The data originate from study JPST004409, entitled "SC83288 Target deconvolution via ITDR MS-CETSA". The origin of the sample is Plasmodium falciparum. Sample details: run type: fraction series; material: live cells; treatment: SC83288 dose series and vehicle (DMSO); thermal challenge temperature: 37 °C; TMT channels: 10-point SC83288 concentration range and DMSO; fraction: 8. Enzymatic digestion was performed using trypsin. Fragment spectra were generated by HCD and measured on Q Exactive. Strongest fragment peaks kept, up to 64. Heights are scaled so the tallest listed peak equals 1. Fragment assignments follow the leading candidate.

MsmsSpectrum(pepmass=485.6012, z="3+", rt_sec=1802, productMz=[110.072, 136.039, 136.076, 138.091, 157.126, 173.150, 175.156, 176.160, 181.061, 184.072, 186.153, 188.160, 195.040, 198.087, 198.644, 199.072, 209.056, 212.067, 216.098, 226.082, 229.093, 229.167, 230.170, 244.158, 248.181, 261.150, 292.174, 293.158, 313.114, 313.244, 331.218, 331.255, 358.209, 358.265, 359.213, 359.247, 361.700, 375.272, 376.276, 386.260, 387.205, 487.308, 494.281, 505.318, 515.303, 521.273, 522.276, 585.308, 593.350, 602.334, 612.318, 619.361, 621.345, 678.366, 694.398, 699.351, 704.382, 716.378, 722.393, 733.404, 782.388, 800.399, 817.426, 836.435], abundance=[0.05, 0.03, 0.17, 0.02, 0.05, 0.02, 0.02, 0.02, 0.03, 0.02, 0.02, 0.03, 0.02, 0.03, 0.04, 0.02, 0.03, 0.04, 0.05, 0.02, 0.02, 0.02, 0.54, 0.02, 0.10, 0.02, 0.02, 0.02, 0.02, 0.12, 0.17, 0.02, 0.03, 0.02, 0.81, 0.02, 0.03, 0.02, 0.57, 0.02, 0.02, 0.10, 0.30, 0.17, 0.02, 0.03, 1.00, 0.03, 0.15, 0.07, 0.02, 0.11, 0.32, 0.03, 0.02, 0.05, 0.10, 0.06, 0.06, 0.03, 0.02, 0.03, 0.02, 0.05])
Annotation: 376.276 y1, 505.318 y2, 619.361 y3, 733.404 y4, 359.213 b1, 522.276 b2, 621.345 b3, 722.393 b4, 836.435 b5, 358.265 y1-H2O, 359.247 y1-NH3, 487.308 y2-H2O, 244.158 y2-H2O^2, 602.334 y3-NH3, 716.378 y4-NH3, 817.426 y5-NH3, 704.382 b4-H2O, 331.218 a1, 494.281 a2, 593.350 a3, 694.398 a4, 198.087 int. TN-H2O, 216.098 int. TN, 229.093 int. NN, 136.076 Y immonium, 230.170 whole tag
Best candidate: (+229.16)-EYVTNNEK(+229.16)
Match confidence: 99%
Formula: C58[13C]8H105N13[15N]2O21 | Calculated monoisotopic mass: 1453.7819 Da | Bonds covered: 7 of 7 | Source protein: threonine--tRNA ligase (PF3D7_1126000, Q8IIA4) | Measured neutral mass: 1453.782 Da